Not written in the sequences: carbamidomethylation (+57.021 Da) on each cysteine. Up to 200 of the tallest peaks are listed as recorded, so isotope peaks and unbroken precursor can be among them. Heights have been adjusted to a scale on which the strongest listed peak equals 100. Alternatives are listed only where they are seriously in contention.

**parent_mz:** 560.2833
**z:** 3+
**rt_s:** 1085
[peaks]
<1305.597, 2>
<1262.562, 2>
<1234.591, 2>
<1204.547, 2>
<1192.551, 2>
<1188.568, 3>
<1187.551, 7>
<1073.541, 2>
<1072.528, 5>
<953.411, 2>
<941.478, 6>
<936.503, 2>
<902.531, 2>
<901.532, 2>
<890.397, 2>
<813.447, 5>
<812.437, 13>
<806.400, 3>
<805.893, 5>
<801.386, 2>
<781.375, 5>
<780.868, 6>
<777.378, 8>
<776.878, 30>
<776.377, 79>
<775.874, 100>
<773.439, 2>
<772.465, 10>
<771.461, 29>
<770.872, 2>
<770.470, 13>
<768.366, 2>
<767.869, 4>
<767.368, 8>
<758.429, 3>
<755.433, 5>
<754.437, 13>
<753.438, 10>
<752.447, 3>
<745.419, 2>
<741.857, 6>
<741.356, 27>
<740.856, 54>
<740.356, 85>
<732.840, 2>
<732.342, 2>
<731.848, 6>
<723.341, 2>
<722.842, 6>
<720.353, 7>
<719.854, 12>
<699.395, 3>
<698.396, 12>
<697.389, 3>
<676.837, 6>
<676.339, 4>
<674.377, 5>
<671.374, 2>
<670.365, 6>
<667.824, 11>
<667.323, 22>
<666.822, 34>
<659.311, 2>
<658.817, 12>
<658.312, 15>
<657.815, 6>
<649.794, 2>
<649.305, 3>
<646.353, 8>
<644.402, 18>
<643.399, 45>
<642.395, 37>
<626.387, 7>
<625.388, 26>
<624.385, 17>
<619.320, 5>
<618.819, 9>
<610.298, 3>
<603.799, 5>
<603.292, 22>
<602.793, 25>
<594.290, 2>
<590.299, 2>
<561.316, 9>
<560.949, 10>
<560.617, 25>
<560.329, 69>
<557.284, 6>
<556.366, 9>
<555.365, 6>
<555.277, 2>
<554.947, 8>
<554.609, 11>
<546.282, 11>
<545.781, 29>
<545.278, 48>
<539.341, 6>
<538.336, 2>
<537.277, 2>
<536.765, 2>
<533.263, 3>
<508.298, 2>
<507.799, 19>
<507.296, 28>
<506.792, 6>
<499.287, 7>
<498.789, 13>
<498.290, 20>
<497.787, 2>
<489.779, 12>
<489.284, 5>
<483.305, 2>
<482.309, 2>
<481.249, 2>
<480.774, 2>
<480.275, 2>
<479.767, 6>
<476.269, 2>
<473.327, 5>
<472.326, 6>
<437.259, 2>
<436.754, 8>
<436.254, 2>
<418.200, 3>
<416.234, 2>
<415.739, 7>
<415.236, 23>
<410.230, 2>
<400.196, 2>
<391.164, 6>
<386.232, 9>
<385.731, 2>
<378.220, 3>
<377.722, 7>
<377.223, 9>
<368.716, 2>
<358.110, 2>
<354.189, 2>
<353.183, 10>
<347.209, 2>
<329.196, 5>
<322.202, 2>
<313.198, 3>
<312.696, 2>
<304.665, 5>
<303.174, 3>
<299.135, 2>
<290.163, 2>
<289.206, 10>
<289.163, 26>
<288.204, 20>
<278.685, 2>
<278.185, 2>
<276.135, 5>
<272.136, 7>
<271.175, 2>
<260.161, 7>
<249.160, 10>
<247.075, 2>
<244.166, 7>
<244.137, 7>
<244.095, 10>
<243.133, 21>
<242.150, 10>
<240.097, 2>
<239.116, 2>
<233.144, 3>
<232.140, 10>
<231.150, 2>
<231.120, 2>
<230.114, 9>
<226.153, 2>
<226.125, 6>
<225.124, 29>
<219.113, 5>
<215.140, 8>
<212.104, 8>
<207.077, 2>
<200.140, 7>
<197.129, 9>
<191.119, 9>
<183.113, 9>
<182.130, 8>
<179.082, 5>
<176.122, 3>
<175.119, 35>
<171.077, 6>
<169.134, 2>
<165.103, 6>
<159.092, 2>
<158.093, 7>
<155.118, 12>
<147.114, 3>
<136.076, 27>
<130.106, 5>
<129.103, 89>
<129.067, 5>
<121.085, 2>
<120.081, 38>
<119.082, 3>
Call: KAFQDMEAALRENR
Probability correct: 99%
PTMs: none
Calculated mass: 1677.8257 Da
Precursor error: +1.4 ppm
Share of listed intensity explained: 47%
Backbone bonds with an ion: 9 of 13
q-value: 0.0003
Measured neutral mass: 1677.828 Da
Order not fixed by the main ion series: M6-E7, A9-E12
Fragment matches:
mz,ion
175.119,y1 +R
289.163,y2 +N
758.429,y6
415.236,y7++ +A
545.278,y9++ +ME
602.793,y10++ +D
666.822,y11++ +Q
740.356,y12++ +F
775.874,y13++ +A
200.140,b2 +KA
347.209,b3 +F
590.299,b5 +QD
158.093,y1-NH3
272.136,y2-NH3
400.196,y3-H2O
557.284,y4-NH3
670.365,y5-NH3
812.437,y7-NH3
941.478,y8-NH3
1072.528,y9-NH3
536.765,y9-NH3++
1187.551,y10-NH3
657.815,y11-H2O++
658.312,y11-NH3++
731.848,y12-NH3++
767.368,y13-NH3++
182.130,b2-H2O
183.113,b2-NH3
329.196,b3-H2O
165.103,b3-H2O++
554.609,p-NH3+++
191.119,int. AF-CO
219.113,int. AF
244.095,int. QD
247.075,int. DM
276.135,int. FQ
391.164,int. FQD
120.081,F immonium
121.085,F immonium isotope
176.122,y1 isotope
290.163,y2 isotope
415.739,y7++ isotope
545.781,y9++ isotope
546.282,y9++ 2nd isotope
554.947,p-NH3+++ isotope
555.277,p-NH3+++ 2nd isotope
603.292,y10++ isotope
603.799,y10++ 2nd isotope
658.817,y11-NH3++ isotope
667.323,y11++ isotope
667.824,y11++ 2nd isotope
671.374,y5-NH3 isotope
740.856,y12++ isotope
741.356,y12++ 2nd isotope
741.857,y12++ 3rd isotope
767.869,y13-NH3++ isotope
768.366,y13-NH3++ 2nd isotope
776.377,y13++ isotope
776.878,y13++ 2nd isotope
777.378,y13++ 3rd isotope
813.447,y7-NH3 isotope
1073.541,y9-NH3 isotope

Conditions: The peptides result from digestion with trypsin. Instrument = Q Exactive; fragmentation = HCD.